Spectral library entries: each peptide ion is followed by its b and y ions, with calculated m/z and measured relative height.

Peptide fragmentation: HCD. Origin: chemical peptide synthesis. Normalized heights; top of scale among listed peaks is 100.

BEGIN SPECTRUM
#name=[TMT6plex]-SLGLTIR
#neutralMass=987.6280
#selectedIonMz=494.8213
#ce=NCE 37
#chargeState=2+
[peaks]
175.119 Th, 100 <y1>
288.203 Th, 40 <y2>
317.202 Th, 10 <b1>
487.308 Th, 25 <b3>
559.356 Th, 11 <y5>
600.392 Th, 36 <b4>
672.440 Th, 8 <y6>
701.440 Th, 49 <b5>
814.524 Th, 16 <b6>
END SPECTRUM

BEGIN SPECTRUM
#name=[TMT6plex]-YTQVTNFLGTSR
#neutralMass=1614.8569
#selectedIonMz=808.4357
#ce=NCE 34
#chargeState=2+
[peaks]
175.119 Th, 40 <y1>
262.151 Th, 10 <y2>
363.199 Th, 5 <y3>
393.234 Th, 100 <b1>
420.220 Th, 23 <y4>
494.281 Th, 43 <b2>
533.304 Th, 15 <y5>
622.340 Th, 67 <b3>
680.373 Th, 19 <y6>
721.408 Th, 54 <b4>
794.416 Th, 21 <y7>
822.456 Th, 30 <b5>
895.463 Th, 50 <y8>
936.499 Th, 46 <b6>
994.532 Th, 32 <y9>
1083.567 Th, 48 <b7>
1122.590 Th, 38 <y10>
1196.651 Th, 25 <b8>
1223.638 Th, 98 <y11>
1253.673 Th, 12 <b9>
1354.720 Th, 6 <b10>
1441.752 Th, 15 <b11>
END SPECTRUM

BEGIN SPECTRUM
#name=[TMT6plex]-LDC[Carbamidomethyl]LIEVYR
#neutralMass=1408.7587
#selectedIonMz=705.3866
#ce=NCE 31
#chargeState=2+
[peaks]
175.119 Th, 80 <y1>
338.182 Th, 9 <y2>
343.254 Th, 40 <b1>
437.251 Th, 56 <y3>
458.281 Th, 96 <b2>
618.312 Th, 12 <b3>
679.377 Th, 7 <y5>
731.396 Th, 37 <b4>
844.480 Th, 37 <b5>
952.492 Th, 84 <y7>
973.523 Th, 100 <b6>
1067.519 Th, 44 <y8>
1072.591 Th, 56 <b7>
1235.654 Th, 36 <b8>
END SPECTRUM

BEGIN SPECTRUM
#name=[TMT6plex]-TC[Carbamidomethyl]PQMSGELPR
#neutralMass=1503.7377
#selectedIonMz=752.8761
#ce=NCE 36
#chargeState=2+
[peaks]
175.119 Th, 16 <y1>
272.172 Th, 27 <y2>
331.218 Th, 35 <b1>
385.256 Th, 36 <y3>
491.249 Th, 49 <b2>
514.298 Th, 2 <y4>
571.320 Th, 9 <y5>
587.771 Th, 2 <y10(2+)>
658.352 Th, 16 <y6>
716.360 Th, 40 <b4>
789.392 Th, 18 <y7>
847.400 Th, 24 <b5>
917.451 Th, 9 <y8>
934.432 Th, 13 <b6>
991.454 Th, 18 <b7>
1014.504 Th, 100 <y9>
1120.496 Th, 85 <b8>
1174.534 Th, 53 <y10>
1233.581 Th, 29 <b9>
END SPECTRUM

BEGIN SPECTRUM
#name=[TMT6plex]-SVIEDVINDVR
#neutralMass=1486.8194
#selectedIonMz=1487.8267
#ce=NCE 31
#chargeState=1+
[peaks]
175.119 Th, 10 <y1>
274.187 Th, 63 <y2>
416.271 Th, 7 <b2>
503.257 Th, 6 <y4>
529.355 Th, 10 <b3>
658.397 Th, 8 <b4>
715.410 Th, 75 <y6>
773.424 Th, 37 <b5>
830.437 Th, 17 <y7>
872.493 Th, 25 <b6>
985.577 Th, 21 <b7>
1099.620 Th, 10 <b8>
1214.647 Th, 100 <b9>
1313.715 Th, 21 <b10>
END SPECTRUM

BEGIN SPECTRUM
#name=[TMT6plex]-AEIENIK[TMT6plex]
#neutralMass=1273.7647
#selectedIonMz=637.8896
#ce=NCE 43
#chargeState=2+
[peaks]
301.207 Th, 45 <b1>
376.276 Th, 63 <y1>
430.250 Th, 100 <b2>
489.360 Th, 21 <y2>
543.334 Th, 26 <b3>
603.403 Th, 22 <y3>
672.377 Th, 36 <b4>
732.445 Th, 15 <y4>
786.419 Th, 38 <b5>
845.529 Th, 8 <y5>
899.504 Th, 9 <b6>
974.572 Th, 6 <y6>
END SPECTRUM

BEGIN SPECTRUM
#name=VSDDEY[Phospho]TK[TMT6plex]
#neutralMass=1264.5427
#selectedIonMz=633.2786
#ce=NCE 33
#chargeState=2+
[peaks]
187.108 Th, 16 <b2>
302.135 Th, 6 <b3>
376.276 Th, 53 <y1>
417.162 Th, 11 <b4>
425.201 Th, 9 <y4(2+)>
477.323 Th, 100 <y2>
482.715 Th, 13 <y5(2+)>
583.744 Th, 5 <y7(2+)>
720.353 Th, 68 <y3>
849.396 Th, 17 <y4>
964.423 Th, 18 <y5>
1079.450 Th, 15 <y6>
1166.482 Th, 7 <y7>
END SPECTRUM

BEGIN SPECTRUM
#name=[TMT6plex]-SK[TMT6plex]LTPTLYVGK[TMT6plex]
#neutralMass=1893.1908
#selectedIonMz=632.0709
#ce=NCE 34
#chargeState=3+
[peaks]
317.202 Th, 3 <b1>
337.734 Th, 7 <b2(2+)>
376.276 Th, 15 <y1>
394.276 Th, 21 <b3(2+)>
433.297 Th, 88 <y2>
444.800 Th, 100 <b4(2+)>
493.326 Th, 1 <b5(2+)>
503.810 Th, 6 <y7(2+)>
532.366 Th, 62 <y3>
543.850 Th, 77 <b6(2+)>
600.392 Th, 94 <b7(2+)>
674.460 Th, 1 <b2>
681.924 Th, 64 <b8(2+)>
695.429 Th, 56 <y4>
731.458 Th, 19 <b9(2+)>
759.968 Th, 3 <b10(2+)>
787.544 Th, 6 <b3>
789.505 Th, 3 <y10(2+)>
808.513 Th, 17 <y5>
888.592 Th, 13 <b4>
909.561 Th, 6 <y6>
1006.613 Th, 29 <y7>
1086.692 Th, 3 <b6>
1107.661 Th, 3 <y8>
1199.776 Th, 4 <b7>
1362.840 Th, 2 <b8>
END SPECTRUM

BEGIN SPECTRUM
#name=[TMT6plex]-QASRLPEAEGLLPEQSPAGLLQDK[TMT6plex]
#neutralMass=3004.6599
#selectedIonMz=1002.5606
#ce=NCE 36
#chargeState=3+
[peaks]
336.703 Th, 3 <b4(2+)>
358.229 Th, 7 <b1>
376.276 Th, 62 <y1>
393.245 Th, 1 <b5(2+)>
429.266 Th, 3 <b2>
491.303 Th, 24 <y2>
506.293 Th, 8 <b7(2+)>
516.298 Th, 2 <b3>
535.824 Th, 18 <y8(2+)>
541.811 Th, 3 <b8(2+)>
579.340 Th, 4 <y9(2+)>
606.333 Th, 15 <b9(2+)>
619.361 Th, 39 <y3>
634.843 Th, 49 <b10(2+)>
643.369 Th, 1 <y10(2+)>
672.399 Th, 6 <b4>
691.385 Th, 100 <b11(2+)>
732.445 Th, 43 <y4>
747.927 Th, 95 <b12(2+)>
756.417 Th, 15 <y12(2+)>
785.483 Th, 6 <b5>
796.454 Th, 5 <b13(2+)>
812.959 Th, 3 <y13(2+)>
845.529 Th, 13 <y5>
860.975 Th, 23 <b14(2+)>
869.501 Th, 7 <y14(2+)>
902.551 Th, 33 <y6>
925.004 Th, 21 <b15(2+)>
962.533 Th, 1 <y16(2+)>
968.521 Th, 19 <b16(2+)>
973.588 Th, 16 <y7>
1011.578 Th, 7 <b7>
1052.565 Th, 5 <b18(2+)>
1070.641 Th, 87 <y8>
1081.076 Th, 6 <b19(2+)>
1082.616 Th, 4 <b8>
1137.618 Th, 5 <b20(2+)>
1157.673 Th, 34 <y9>
1194.160 Th, 1 <b21(2+)>
1211.658 Th, 9 <b9>
1268.680 Th, 20 <b10>
1285.731 Th, 10 <y10>
1289.208 Th, 1 <y22(2+)>
1315.703 Th, 2 <b23(2+)>
1324.726 Th, 3 <y23(2+)>
1381.764 Th, 24 <b11>
1414.774 Th, 5 <y11>
1494.848 Th, 44 <b12>
1511.827 Th, 33 <y12>
1624.911 Th, 2 <y13>
1720.943 Th, 3 <b14>
1849.002 Th, 3 <b15>
1936.034 Th, 1 <b16>
END SPECTRUM

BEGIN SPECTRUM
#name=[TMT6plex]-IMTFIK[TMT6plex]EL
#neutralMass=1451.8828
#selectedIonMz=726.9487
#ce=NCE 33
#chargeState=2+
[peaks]
343.254 Th, 89 <b1>
474.295 Th, 36 <b2>
575.342 Th, 33 <b3>
596.880 Th, 65 <b6(2+)>
618.402 Th, 36 <y3>
661.401 Th, 100 <b7(2+)>
722.411 Th, 21 <b4>
731.486 Th, 22 <y4>
835.495 Th, 27 <b5>
878.555 Th, 24 <y5>
979.603 Th, 39 <y6>
1110.643 Th, 63 <y7>
END SPECTRUM

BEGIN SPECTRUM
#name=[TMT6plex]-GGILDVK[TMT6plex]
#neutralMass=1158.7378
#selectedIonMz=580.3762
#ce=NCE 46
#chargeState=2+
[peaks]
287.192 Th, 19 <b1>
344.213 Th, 66 <b2>
376.276 Th, 46 <y1>
457.297 Th, 61 <b3>
475.344 Th, 64 <y2>
570.381 Th, 23 <b4>
590.371 Th, 17 <y3>
685.408 Th, 100 <b5>
703.455 Th, 11 <y4>
784.477 Th, 5 <b6>
816.539 Th, 1 <y5>
873.561 Th, 2 <y6>
END SPECTRUM

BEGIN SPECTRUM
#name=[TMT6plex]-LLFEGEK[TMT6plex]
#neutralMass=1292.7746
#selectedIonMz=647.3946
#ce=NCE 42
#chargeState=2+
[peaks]
343.254 Th, 100 <b1>
376.276 Th, 43 <y1>
456.338 Th, 55 <b2>
505.318 Th, 10 <y2>
562.340 Th, 47 <y3>
603.407 Th, 26 <b3>
691.382 Th, 27 <y4>
732.449 Th, 24 <b4>
789.471 Th, 8 <b5>
838.451 Th, 36 <y5>
918.513 Th, 9 <b6>
951.535 Th, 24 <y6>
END SPECTRUM

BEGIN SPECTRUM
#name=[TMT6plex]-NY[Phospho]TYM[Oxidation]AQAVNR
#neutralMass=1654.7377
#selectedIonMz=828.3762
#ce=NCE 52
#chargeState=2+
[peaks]
175.119 Th, 98 <y1>
289.162 Th, 18 <y2>
344.213 Th, 100 <b1>
388.230 Th, 13 <y3>
459.267 Th, 14 <y4>
587.243 Th, 42 <b2>
587.326 Th, 6 <y5>
658.363 Th, 20 <y6>
688.290 Th, 48 <b3>
851.354 Th, 39 <b4>
END SPECTRUM